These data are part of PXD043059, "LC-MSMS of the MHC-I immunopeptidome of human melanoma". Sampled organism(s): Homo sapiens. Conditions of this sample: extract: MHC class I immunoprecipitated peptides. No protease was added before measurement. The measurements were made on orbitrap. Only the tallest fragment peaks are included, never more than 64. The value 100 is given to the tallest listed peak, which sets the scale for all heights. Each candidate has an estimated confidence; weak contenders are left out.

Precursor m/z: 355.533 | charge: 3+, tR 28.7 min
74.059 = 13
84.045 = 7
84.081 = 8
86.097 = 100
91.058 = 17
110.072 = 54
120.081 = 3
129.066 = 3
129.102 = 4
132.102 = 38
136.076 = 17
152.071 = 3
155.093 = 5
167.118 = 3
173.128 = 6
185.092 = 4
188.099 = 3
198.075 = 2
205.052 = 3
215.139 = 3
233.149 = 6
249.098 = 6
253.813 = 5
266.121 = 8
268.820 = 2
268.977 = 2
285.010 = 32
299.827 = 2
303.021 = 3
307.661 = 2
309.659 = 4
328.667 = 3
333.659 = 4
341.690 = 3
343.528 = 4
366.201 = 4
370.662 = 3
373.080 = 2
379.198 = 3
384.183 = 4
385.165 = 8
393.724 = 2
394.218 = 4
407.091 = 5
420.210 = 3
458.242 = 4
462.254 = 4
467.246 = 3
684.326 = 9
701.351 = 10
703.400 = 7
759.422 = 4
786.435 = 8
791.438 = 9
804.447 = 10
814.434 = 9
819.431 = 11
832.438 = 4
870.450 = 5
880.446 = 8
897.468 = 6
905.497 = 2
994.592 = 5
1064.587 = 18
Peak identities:
mz,ion
132.102,y1+
233.149,y2+
266.121,b2+
309.659,b5++
366.201,b6++
832.438,b7+
467.246,b8++
215.139,y2-H2O+
249.098,b2-NH3+
814.434,b7-H2O+
458.242,b8-H2O++
804.447,a7+
1064.587,p+
394.218,internal QHK
74.059,immonium T
84.045,immonium Q-NH3
84.081,immonium K-NH3
86.097,immonium L/I
110.072,immonium H
Possible identities: {"HQHKSITTL": 0.99}
Modifications: none | Formula: C46H77N15O14 | Calculated monoisotopic mass: 1063.5774 Da | Intensity explained: 54% | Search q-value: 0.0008 | Taxon: Homo sapiens | Measured neutral mass: 1063.577 Da